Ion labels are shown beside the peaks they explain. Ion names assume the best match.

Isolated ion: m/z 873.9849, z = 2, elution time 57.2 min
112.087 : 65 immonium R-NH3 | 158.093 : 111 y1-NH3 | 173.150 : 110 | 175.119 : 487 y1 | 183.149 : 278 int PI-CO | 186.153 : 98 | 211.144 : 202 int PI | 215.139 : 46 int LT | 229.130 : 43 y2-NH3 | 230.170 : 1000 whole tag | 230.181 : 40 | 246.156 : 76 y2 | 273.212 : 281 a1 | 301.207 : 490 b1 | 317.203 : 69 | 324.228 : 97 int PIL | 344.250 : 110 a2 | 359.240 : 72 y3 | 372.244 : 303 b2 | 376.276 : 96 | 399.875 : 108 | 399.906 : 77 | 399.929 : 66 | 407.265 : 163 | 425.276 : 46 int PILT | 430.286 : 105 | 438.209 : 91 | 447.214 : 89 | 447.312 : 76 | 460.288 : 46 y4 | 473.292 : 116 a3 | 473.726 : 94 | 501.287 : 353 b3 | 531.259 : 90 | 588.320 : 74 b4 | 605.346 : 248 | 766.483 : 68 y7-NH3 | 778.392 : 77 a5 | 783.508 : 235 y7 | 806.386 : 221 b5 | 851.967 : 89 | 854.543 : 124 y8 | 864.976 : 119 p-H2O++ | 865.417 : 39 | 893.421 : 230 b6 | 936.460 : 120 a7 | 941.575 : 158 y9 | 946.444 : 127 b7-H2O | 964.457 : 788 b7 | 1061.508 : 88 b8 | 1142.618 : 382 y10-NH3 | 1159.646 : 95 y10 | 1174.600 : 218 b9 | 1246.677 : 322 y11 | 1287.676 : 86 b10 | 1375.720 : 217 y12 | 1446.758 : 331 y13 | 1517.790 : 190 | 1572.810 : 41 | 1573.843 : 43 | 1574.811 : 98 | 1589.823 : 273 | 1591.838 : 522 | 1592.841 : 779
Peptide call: (tmt)-AAESW(diox)SAPILTLAR (confidence 0.90)
Chemical formula: C75[13C]4H128N19[15N]O24; Explained intensity: 69%; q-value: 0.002; Source protein: RUN and FYVE domain-containing protein 1 (Rufy1, F1LR42); Protein positions: 62-75

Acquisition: The biological material was derived from Rattus norvegicus. Cleaved with trypsin. The fragmentation method was HCD, and the measurements were made on Q Exactive.